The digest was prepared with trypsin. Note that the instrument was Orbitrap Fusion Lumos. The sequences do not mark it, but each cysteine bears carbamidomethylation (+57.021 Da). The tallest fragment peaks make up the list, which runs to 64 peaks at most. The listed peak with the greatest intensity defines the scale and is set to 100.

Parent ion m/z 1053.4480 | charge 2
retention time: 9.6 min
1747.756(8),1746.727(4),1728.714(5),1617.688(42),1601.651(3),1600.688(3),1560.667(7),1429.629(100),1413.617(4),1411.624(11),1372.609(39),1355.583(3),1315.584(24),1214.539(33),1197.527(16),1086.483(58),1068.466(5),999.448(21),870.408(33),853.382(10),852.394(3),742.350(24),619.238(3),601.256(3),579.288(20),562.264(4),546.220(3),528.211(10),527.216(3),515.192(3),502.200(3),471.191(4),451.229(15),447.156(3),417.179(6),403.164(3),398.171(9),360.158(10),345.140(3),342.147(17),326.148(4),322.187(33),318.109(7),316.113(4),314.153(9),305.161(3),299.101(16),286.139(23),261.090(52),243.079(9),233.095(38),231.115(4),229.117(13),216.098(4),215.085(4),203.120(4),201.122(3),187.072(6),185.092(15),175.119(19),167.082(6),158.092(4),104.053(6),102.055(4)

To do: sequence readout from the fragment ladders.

Precursor (2+) at m/z 1053.4480: neutral mass 2104.881 Da.

y ions, from the C-terminus, starting at water plus a proton (19.018):
y1 175.119: +156.101 = R
y2 322.187: +147.068 = F
y3 451.229: +129.042 = E
y4 579.288: +128.059 = Q
y5 742.350: +163.062 = Y
y6 870.408: +128.058 = Q
y7 999.448: +129.040 = E
y8 1086.483: +87.035 = S
y9 1214.539: +128.056 = Q
y10 1315.584: +101.045 = T
y11 1372.609: +57.025 = G
y12 1429.629: +57.020 = G
y13 1560.667: +131.038 = M
y14 1617.688: +57.021 = G
y15 1746.727: +129.039 = E
Subtracting the last y ion from MH+: 359.16 = residues not identified by this step

Beginning at a proton (1.007), read the b ions from the N-terminus:
b2 261.090: +260.083 = a gap (could be E + M, in either order)
b3 360.158: +99.068 = V
b? 546.220: +186.062 = a gap (could be W, or A + D, or E + G, in either order)

So far the sequence reads {260.083}VEGMGGTQSEQYQEFR, with masses in place of the unread parts.

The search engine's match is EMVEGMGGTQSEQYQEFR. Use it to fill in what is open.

Gap 260.083 -> EM (260.083)
Calculated mass 2104.883 Da; observed 2104.881 Da.

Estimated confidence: near certain, 99%
Labelled peaks: 175.119 [y1] | 322.187 [y2] | 451.229 [y3] | 579.288 [y4] | 742.350 [y5] | 870.408 [y6] | 999.448 [y7] | 1086.483 [y8] | 1214.539 [y9] | 1315.584 [y10] | 1372.609 [y11] | 1429.629 [y12] | 1560.667 [y13] | 1617.688 [y14] | 1746.727 [y15] | 261.090 [b2] | 360.158 [b3] | 546.220 [b5] | 158.092 [y1-NH3] | 305.161 [y2-NH3] | 562.264 [y4-NH3] | 852.394 [y6-H2O] | 853.382 [y6-NH3] | 1068.466 [y8-H2O] | 1355.583 [y11-NH3] | 1411.624 [y12-H2O] | 1728.714 [y15-H2O] | 243.079 [b2-H2O] | 342.147 [b3-H2O] | 471.191 [b4-H2O] | 528.211 [b5-H2O] | 102.055 [a1] | 233.095 [a2] | 187.072 [internal-EG] | 201.122 [internal-VE-CO] | 203.120 [internal-MV-CO] | 216.098 [internal-QS] | 229.117 [internal-VE] | 231.115 [internal-MV] | 286.139 [internal-VEG] | 318.109 [internal-EGM] | 345.140 [internal-QSE] | 417.179 [internal-MVEG] | 104.053 [imm(M)]